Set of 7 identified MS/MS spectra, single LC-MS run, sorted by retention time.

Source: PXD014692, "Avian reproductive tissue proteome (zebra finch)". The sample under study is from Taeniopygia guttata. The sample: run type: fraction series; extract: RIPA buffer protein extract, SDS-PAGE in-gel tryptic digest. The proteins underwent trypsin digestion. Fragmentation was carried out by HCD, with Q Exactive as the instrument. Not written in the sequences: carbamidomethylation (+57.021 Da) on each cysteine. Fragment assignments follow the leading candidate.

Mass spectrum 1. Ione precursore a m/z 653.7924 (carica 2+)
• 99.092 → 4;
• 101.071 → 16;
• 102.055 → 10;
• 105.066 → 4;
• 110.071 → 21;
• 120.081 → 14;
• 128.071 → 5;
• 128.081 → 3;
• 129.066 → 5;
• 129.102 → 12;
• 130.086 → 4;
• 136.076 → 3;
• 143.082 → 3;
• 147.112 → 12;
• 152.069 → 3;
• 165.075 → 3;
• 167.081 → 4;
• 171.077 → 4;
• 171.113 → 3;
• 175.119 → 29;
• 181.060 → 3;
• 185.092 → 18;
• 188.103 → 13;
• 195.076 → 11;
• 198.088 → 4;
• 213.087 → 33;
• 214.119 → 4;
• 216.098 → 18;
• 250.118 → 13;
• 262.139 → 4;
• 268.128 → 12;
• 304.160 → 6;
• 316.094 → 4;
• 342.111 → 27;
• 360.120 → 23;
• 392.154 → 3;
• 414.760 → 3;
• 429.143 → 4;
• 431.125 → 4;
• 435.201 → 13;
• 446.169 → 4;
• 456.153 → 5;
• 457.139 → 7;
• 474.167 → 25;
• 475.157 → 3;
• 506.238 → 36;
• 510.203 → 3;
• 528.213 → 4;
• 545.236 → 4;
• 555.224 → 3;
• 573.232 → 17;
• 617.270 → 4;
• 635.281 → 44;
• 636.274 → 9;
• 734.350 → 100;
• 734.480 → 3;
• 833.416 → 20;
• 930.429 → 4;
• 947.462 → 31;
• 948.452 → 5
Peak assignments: y6 at 734.350 | y5 at 635.281 | y4 at 506.238 | b2 at 213.087 | y8 at 947.462 | y1 at 175.119 | b3-H2O at 342.111 | b4 at 474.167 | b3 at 360.120 | y7 at 833.416 | a2 at 185.092 | b5 at 573.232 | y3 at 435.201 | b2-H2O at 195.076 | E immonium at 102.055 | b4-NH3 at 457.139 | y2 at 304.160 | a1 at 128.071 | b4-H2O at 456.153 | y8-NH3 at 930.429 | y5-H2O at 617.270 | int(NV) at 214.119 | a4 at 446.169 | a5 at 545.236 | b5-H2O at 555.224
Best candidate: [+26.0157]-EGM[+15.9949]NVVEAMER
Probability: 85%

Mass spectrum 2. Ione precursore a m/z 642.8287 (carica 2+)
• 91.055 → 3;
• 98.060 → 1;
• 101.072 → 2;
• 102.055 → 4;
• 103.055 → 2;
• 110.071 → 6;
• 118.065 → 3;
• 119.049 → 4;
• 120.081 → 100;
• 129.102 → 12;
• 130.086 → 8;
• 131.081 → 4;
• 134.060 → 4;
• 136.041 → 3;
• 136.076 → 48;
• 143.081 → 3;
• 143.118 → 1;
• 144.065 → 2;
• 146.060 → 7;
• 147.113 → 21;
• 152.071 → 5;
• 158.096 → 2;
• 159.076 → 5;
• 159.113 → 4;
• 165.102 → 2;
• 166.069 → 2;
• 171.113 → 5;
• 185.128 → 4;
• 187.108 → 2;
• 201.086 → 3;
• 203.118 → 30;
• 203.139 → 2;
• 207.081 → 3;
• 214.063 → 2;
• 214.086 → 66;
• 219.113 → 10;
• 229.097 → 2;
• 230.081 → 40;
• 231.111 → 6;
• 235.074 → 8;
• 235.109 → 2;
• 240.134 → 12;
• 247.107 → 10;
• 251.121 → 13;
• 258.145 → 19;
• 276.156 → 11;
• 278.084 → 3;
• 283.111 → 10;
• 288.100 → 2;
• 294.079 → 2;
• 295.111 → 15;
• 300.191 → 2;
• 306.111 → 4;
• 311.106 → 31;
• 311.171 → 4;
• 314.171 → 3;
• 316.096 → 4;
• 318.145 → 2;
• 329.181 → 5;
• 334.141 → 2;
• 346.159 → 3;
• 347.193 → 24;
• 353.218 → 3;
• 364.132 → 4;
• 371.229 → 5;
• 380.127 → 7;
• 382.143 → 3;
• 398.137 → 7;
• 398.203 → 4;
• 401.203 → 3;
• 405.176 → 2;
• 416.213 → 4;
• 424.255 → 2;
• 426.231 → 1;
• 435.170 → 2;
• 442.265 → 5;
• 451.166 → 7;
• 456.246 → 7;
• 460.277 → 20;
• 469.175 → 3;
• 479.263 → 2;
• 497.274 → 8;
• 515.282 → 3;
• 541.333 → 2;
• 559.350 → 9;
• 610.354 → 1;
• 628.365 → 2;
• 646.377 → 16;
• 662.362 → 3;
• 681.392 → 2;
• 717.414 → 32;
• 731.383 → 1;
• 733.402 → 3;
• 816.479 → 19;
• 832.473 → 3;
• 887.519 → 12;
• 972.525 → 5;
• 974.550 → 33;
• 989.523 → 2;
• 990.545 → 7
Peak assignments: F immonium at 120.081 | y10 at 974.550 | y7 at 717.414 | b2 at 311.106 | y3 at 347.193 | y1 at 147.113 | y4 at 460.277 | y2-H2O at 258.145 | y8 at 816.479 | y6 at 646.377 | y9 at 887.519 | y1-H2O at 129.102 | y2 at 276.156 | a2 at 283.111 | y5 at 559.350 | y1-NH3 at 130.086 | b3-H2O at 380.127 | b3 at 398.137 | b4-H2O at 451.166 | y3-H2O at 329.181 | int(SA) at 159.076 | int(AV) at 171.113 | y4-H2O at 442.265 | int(ASVL) at 371.229 | int(LA) at 185.128 | int(SA-CO) at 131.081 | E immonium at 102.055 | int(SV-CO) at 159.113 | int(LAE) at 314.171 | b4 at 469.175 | int(AE) at 201.086 | int(SVL) at 300.191 | y5-H2O at 541.333 | y6-H2O at 628.365 | y10-NH3^2 at 479.263 | int(SV) at 187.108 | int(AV-CO) at 143.118
Best candidate: FM[+31.9898]SAVASVLAEK
Probability: 90%

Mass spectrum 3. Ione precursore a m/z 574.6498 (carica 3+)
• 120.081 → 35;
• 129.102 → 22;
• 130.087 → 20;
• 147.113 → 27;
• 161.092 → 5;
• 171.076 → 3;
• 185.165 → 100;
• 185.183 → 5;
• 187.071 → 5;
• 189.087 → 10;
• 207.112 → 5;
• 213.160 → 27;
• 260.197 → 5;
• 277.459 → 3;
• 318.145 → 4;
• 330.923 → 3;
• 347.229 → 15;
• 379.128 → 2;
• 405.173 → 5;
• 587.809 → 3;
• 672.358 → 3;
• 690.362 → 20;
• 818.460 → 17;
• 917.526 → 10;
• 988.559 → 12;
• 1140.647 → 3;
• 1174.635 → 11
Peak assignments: a2 at 185.165 | F immonium at 120.081 | b2 at 213.160 | y1 at 147.113 | y1-H2O at 129.102 | y6 at 690.362 | y1-NH3 at 130.087 | y7 at 818.460 | y3 at 347.229 | y9 at 988.559 | y11 at 1174.635 | int(TS) at 189.087 | y8 at 917.526 | int(GE) at 187.071 | y2 at 260.197 | int(FGEA) at 405.173 | int(TS-CO) at 161.092 | y6-H2O at 672.358 | int(TS-H2O) at 171.076 | y11^2 at 587.809
Best candidate: VLTSFGEAVKN[+0.9840]LDSIK
Probability: 95%

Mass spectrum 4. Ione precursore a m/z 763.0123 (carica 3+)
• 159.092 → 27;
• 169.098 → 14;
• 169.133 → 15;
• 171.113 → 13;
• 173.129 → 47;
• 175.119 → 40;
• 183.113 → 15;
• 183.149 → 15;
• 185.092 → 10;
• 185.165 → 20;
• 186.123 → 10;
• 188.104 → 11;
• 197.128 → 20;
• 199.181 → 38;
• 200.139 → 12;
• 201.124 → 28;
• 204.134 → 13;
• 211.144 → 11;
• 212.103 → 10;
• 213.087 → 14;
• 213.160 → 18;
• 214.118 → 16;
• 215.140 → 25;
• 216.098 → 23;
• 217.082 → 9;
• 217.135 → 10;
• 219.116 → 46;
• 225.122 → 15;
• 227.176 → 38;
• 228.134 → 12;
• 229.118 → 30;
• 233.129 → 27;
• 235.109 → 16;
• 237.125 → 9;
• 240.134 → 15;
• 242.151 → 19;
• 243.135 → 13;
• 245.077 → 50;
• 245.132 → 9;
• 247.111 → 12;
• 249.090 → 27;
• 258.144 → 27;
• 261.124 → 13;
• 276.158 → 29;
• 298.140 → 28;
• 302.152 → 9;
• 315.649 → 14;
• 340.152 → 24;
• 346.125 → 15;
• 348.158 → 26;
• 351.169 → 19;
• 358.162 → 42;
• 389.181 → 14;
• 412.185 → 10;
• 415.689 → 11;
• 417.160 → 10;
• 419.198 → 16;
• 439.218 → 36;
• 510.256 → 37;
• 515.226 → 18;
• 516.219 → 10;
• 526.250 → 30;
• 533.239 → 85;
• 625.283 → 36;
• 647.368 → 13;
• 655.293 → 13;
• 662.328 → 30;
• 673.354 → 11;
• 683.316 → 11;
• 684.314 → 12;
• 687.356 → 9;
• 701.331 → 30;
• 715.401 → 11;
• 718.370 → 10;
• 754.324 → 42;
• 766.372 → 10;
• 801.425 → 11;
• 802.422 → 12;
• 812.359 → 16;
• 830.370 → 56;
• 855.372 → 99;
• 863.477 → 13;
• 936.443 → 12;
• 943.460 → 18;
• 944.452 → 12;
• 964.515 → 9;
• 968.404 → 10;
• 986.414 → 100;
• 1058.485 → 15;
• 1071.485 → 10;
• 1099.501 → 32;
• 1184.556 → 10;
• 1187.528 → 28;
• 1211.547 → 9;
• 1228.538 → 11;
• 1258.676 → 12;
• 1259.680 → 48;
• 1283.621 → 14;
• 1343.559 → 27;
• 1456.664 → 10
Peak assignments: y8 at 986.414 | y7 at 855.372 | b5 at 533.239 | b8 at 830.370 | int(ELD) at 358.162 | y6 at 754.324 | y4 at 510.256 | y3 at 439.218 | y5 at 625.283 | y9 at 1099.501 | int(PAELD) at 526.250 | b7 at 701.331 | y2 at 276.158 | b11 at 1187.528 | int(PAE) at 298.140 | y11 at 1343.559 | y2-H2O at 258.144 | b2 at 249.090 | b3 at 348.158 | int(ELD-H2O) at 340.152 | b5-H2O at 515.226 | b9 at 943.460 | b8-H2O at 812.359 | b4 at 419.198 | int(TED) at 346.125 | b10 at 1058.485 | int(PAELDE) at 655.293 | b7-H2O 13C at 684.314 | b7-H2O at 683.316 | y10 at 1228.538 | b5-NH3 at 516.219 | int(TEDA) at 417.160 | y12 at 1456.664 | int(NPAE) at 412.185 | b8-CH4SO at 766.372 | b2-CH4SO at 185.092 | y8-H2O at 968.404
Best candidate: M[+15.9949]TVANPAELDELMTEDAYEK at M+1
Probability: 99%

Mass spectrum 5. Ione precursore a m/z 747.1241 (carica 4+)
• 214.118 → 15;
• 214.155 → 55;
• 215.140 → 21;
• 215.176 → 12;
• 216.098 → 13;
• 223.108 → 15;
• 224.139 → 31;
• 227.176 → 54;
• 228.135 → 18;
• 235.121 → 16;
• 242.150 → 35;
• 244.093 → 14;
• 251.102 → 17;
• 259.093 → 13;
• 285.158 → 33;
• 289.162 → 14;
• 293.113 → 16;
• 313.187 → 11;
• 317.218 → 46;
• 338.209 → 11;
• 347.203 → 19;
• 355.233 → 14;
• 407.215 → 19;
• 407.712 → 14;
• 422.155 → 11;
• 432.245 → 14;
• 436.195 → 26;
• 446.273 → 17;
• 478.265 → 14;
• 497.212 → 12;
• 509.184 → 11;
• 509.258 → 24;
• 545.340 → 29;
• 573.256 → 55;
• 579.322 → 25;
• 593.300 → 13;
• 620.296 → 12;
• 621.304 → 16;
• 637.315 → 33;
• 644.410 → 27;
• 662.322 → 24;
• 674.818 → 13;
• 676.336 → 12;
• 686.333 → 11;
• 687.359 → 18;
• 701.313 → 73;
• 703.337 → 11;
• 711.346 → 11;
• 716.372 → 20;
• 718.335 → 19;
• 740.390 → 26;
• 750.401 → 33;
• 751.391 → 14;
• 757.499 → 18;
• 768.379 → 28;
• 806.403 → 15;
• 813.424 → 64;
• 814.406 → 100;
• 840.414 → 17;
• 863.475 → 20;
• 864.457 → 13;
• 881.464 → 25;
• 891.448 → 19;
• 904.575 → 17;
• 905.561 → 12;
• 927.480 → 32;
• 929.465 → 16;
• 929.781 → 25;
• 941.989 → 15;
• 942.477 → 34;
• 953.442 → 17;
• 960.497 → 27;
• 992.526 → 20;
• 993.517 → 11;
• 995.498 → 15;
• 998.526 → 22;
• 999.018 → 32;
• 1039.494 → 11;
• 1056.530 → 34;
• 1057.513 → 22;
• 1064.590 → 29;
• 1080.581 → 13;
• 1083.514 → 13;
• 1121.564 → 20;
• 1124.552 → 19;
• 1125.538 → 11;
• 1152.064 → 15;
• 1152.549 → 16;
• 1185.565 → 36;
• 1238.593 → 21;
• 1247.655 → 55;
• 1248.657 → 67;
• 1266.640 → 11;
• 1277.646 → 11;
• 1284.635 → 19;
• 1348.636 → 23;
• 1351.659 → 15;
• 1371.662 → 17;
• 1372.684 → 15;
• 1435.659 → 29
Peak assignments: y6 at 814.406 | y5 at 701.313 | y4 at 573.256 | y9 at 1185.565 | int(GLA) at 242.150 | y8 at 1056.530 | y6-CH4SO at 750.401 | y5-CH4SO at 637.315 | y7 at 927.480 | y11 at 1435.659 | y18^3 at 768.379 | y3 at 436.195 | y4-CH4SO at 509.258 | y10 at 1348.636 | y8-CH4SO at 992.526 | y9-CH4SO at 1121.564 | y10-CH4SO at 1284.635 | y11^2 at 718.335 | y22^3 at 891.448 | y15^2 at 953.442 | y11-CH4SO at 1371.662 | y23^3 at 929.465 | precursor^3 at 995.498 | y18^2 at 1152.064 | y2 at 289.162 | int(IIQ) at 355.233 | y10^2 at 674.818 | y17^2 at 1083.514 | y8-NH3 at 1039.494 | b22-NH3^2 at 1266.640 | y11-CH4SO^2 at 686.333 | int(SYEE) at 509.184 | b3 at 313.187 | int(YEE) at 422.155
Best candidate: VVNGLAQHFLNENLSYEEIIQHM[+15.9949]NR at M+1
Probability: 85%
Close rivals: VVN[+0.9840]GLAQHFLNENLSYEEIIQHM[+15.9949]NR (confidence 5%)
The extra dalton could be deamidation or an isotope peak.

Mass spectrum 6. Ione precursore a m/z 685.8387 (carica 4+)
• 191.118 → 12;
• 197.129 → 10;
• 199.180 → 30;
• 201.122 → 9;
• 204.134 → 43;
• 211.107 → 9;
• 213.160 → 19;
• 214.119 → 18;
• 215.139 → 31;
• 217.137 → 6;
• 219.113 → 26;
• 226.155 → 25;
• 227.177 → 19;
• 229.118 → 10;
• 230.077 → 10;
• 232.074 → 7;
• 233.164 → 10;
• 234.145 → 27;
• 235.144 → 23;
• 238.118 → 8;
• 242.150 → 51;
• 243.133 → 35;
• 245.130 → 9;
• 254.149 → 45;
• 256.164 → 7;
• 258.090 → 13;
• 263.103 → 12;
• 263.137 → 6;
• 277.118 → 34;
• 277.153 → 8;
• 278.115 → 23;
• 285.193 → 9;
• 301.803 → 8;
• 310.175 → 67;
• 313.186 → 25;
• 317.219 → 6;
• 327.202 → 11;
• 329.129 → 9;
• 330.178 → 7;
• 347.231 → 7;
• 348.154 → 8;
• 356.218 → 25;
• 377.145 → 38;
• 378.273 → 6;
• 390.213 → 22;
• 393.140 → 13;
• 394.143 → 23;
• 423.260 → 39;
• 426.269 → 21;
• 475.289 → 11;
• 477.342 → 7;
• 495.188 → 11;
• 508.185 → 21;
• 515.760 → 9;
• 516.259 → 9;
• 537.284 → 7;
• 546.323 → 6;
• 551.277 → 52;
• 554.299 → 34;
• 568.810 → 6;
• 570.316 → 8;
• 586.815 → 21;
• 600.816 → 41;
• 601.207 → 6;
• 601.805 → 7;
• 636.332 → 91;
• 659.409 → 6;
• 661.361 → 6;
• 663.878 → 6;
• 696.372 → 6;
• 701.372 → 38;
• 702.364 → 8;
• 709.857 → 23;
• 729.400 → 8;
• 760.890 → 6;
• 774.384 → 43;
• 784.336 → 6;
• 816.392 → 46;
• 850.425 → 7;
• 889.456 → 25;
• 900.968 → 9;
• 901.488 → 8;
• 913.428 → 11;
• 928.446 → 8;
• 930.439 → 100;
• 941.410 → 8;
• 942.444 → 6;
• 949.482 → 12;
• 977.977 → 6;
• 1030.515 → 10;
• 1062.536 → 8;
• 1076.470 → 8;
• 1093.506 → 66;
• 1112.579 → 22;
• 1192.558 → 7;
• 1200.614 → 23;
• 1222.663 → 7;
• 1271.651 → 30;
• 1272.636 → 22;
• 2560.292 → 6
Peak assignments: y7 at 930.439 | b12^2 at 636.332 | y2 at 310.175 | y8 at 1093.506 | b10^2 at 551.277 | int(AVA) at 242.150 | y6 at 816.392 | b14^2 at 774.384 | b11^2 at 600.816 | y3 at 423.260 | int(NDF) at 377.145 | y5 at 701.372 | b2 at 243.133 | int(FE) at 277.118 | y4 at 554.299 | a2 at 215.139 | b12 at 1271.651 | int(AF) at 219.113 | b3 at 356.218 | b13^2 at 709.857 | int(YN) at 278.115 | b11 at 1200.614 | int(VY-CO) at 235.144 | int(DFM) at 394.143 | int(NDFM) at 508.185 | int(LV) at 213.160 | int(YND) at 393.140 | int(DF) at 263.103 | int(AF-CO) at 191.118 | int(ND) at 230.077 | int(EV) at 229.118 | b9 at 1030.515 | int(EV-H2O) at 211.107 | int(EV-CO) at 201.122 | b9^2 13C at 516.259 | int(ML) at 245.130 | b9^2 at 515.760 | int(LY) at 277.153 | y8-NH3 at 1076.470 | b6 at 729.400 | int(AFE) at 348.154 | y9 at 1192.558 | int(VY) at 263.137 | int(ML-CO) at 217.137
Best candidate: LELVHHGPM[+15.9949]AVAFEVYNDFMLYK at M+1
Probability: 95%

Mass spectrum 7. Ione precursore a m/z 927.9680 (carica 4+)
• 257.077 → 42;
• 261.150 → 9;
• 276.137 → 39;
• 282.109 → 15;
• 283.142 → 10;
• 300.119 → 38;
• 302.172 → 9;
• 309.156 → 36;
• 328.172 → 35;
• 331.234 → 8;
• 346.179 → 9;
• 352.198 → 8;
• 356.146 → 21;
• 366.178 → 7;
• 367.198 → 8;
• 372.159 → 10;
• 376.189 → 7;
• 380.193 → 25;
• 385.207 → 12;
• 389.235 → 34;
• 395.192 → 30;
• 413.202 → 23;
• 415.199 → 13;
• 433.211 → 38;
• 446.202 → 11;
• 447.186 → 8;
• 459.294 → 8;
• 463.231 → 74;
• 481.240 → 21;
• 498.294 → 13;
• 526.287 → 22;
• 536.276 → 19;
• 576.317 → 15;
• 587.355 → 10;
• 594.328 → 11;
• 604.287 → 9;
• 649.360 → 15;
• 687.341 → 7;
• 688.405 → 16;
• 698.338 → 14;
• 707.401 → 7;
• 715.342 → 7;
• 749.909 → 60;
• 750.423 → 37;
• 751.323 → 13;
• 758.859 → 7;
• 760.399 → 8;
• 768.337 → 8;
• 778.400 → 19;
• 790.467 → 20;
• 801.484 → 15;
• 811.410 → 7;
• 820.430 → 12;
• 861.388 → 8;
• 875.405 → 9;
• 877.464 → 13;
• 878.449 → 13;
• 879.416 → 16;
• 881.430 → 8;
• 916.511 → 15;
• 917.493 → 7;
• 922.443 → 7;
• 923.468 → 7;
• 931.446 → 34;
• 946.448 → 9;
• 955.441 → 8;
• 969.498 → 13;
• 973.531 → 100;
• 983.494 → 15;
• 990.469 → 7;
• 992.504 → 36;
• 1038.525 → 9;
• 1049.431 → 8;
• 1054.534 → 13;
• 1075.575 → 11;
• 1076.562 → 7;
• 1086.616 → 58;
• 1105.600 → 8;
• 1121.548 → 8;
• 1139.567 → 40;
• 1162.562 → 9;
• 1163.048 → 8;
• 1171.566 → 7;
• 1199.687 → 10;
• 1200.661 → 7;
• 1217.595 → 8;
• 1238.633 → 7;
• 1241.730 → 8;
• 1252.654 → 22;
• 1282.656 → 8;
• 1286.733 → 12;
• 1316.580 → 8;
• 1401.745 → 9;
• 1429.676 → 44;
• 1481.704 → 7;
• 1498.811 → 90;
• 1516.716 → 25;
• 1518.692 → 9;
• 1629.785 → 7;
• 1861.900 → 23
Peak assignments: y9 at 1139.567 | int(SPD) at 300.119 | b4 at 433.211 | y8 at 992.504 | int(PPN) at 309.156 | b3-H2O at 328.172 | y3 at 389.235 | b18^2 at 931.446 | int(PPNA) at 380.193 | b18 at 1861.900 | int(ISPD) at 413.202 | y10 at 1252.654 | int(PPNAT) at 481.240 | y4 at 536.276 | y6 at 778.400 | int(SPD-H2O) at 282.109 | y5 at 649.360 | b4-H2O at 415.199 | y7 at 877.464 | int(PPNATL) at 594.328 | y9-CH4SO at 1075.575 | int(PNA) at 283.142 | b3 at 346.179 | b23-H2O^2 at 1162.562 | y2 at 261.150 | int(TIS) at 302.172 | b8-H2O at 861.388 | b23-NH3^2 at 1163.048 | int(PDYA) at 447.186 | y6-H2O at 760.399 | y9-H2O at 1121.548 | b18-H2O^2 at 922.443 | int(IFD) at 376.189 | b23^2 at 1171.566
Best candidate: MTISPDYAYGSTGHPGIIPPNATLIFDVELM[+15.9949]KLE at M+2
Probability: 85%